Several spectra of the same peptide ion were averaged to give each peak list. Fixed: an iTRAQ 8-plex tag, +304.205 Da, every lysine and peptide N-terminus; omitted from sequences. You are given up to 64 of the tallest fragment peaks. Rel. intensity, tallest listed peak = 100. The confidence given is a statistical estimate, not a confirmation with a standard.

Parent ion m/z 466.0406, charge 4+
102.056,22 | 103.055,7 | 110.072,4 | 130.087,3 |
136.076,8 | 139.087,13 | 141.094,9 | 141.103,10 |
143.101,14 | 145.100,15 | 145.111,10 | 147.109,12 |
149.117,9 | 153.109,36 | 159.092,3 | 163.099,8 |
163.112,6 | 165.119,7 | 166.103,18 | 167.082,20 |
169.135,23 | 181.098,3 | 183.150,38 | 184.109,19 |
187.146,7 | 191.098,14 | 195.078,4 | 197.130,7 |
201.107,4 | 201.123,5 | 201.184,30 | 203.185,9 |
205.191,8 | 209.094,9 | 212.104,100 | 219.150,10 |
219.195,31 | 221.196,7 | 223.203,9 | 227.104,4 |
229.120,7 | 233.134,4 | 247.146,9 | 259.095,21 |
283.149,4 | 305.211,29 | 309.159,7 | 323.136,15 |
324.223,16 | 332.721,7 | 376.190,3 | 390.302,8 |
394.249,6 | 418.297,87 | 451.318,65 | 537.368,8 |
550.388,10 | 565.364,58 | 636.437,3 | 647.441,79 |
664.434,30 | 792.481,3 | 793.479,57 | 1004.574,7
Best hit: LFVEPNPIPVK
Match confidence: 0.99
Lower-ranked matches: none in contention
Mods: only the fixed ones
Molecular formula: C75[13C]14H145N19[15N]2O21
Calculated monoisotopic mass: 1860.1334 Da
Matched intensity: 44%
Bonds covered: 8 of 10
Protein match: 4-hydroxy-tetrahydrodipicolinate synthase (dapA, P0A6L2)
Residues: 243-253
Stretches of unproven order: P5-N6, P7-I8
Ions assigned: b1 at 418.30, y3 at 647.44, y1 at 451.32, b2 at 565.36, b4 at 793.48, b3 at 664.43, whole tag at 305.21, imm E at 102.06, y3²⁺ at 324.22, y2 at 550.39, a1 at 390.30, a2 at 537.37, b6 at 1004.57, int(PNP) at 309.16, int(FVE) at 376.19, a3 at 636.44

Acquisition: The sample was obtained from Escherichia coli. Fragmentation used: HCD.